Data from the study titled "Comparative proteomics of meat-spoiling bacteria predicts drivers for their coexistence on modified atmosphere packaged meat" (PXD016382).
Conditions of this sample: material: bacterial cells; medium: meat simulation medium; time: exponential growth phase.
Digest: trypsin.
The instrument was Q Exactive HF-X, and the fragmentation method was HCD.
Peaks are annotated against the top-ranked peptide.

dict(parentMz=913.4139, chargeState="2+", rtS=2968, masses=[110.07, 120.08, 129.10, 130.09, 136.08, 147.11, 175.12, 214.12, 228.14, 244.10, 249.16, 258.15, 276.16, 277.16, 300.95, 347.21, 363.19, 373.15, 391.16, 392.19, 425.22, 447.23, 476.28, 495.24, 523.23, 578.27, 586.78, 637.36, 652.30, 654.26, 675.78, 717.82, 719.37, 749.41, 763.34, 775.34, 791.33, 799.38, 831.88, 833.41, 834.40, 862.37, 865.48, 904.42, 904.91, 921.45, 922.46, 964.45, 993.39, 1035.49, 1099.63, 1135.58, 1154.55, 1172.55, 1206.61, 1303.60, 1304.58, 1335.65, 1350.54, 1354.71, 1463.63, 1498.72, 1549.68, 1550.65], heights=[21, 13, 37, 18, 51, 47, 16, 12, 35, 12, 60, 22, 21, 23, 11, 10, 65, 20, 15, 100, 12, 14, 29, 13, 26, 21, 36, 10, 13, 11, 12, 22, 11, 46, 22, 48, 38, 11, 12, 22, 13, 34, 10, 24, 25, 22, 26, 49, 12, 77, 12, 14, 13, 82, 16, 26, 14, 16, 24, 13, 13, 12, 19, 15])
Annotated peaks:
- y1 +K, 147.11
- y2 +E, 276.16
- y3 +S, 363.19
- y4 +L, 476.28
- y6 +NE, 719.37
- y7 +N, 833.41
- y8 +M, 964.45
- y9 +A, 1035.49
- y10 +H, 1172.55
- y10++, 586.78
- y11 +M, 1303.60
- y11++, 652.30
- y12++ +M, 717.82
- y13 +D, 1549.68
- y13++, 775.34
- y14++ +I, 831.88
- b2 +YI, 277.16
- b3 +D, 392.19
- b4 +M, 523.23
- b6 +MH, 791.33
- b7 +A, 862.37
- b11, 1350.54
- b11++, 675.78
- b12 +L, 1463.63
- b13 +S, 1550.65
- y1-H2O, 129.10
- y1-NH3, 130.09
- y2-H2O, 258.15
- y10-H2O, 1154.55
- y10-NH3++, 578.27
- a2, 249.16
- a4, 495.24
- a6, 763.34
- int NE, 244.10
- imm. H, 110.07
- imm. Y, 136.08
Leading candidate: YIDMMHAMNNELSEK
Assignment confidence: very strong, 99%
PTMs: none; Molecular formula: C76H120N20O26S3; Precursor mass error: +15.7 ppm; Intensity explained: 71%; Bond coverage: 13 of 14; Residues whose order the peaks leave open: N10-E11